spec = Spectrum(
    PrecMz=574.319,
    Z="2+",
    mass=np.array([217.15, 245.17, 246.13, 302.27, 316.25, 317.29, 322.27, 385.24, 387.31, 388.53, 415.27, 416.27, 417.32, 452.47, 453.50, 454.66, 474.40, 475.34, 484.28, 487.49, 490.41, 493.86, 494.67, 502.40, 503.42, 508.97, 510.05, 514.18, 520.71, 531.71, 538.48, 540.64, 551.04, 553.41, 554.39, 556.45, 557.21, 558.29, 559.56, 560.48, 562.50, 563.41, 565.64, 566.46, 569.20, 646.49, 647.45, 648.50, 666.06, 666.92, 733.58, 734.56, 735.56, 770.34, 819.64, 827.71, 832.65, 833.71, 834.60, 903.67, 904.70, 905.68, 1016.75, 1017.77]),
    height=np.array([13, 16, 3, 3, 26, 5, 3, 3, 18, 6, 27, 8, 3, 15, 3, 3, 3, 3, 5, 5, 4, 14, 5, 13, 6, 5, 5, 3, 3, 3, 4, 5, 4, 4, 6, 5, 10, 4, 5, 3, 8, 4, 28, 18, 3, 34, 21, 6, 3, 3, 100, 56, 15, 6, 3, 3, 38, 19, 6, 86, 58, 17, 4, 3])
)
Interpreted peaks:
322.27 → y2+
646.49 → y5+
733.58 → y6+
832.65 → y7+
903.67 → y8+
452.47 → y8++
1016.75 → y9+
245.17 → b2+
316.25 → b3+
415.27 → b4+
502.40 → b5+
484.28 → b5-H2O+
217.15 → a2+
387.31 → a4+
474.40 → a5+
565.64 → precursor-H2O++
416.27 → b4+ 13C
503.42 → b5+ 13C
734.56 → y6+ 13C
833.71 → y7+ 13C
904.70 → y8+ 13C
1017.77 → y9+ 13C
ID: MLAVSPNLFR - 99%
Mods: none | Chemical formula: C52H86N14O13S | Calculated mass: 1146.6219 Da | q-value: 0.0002 | Precursor neutral mass: 1146.623 Da | Residues whose order the peaks leave open: P6-L8, F9-R10

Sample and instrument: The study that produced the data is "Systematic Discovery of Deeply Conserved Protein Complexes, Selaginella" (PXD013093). The analysed material came from Selaginella moellendorffii. Proteins were digested with trypsin. The instrument used was Orbitrap Fusion Lumos. Expect fragment mass errors of up to 0.5 m/z.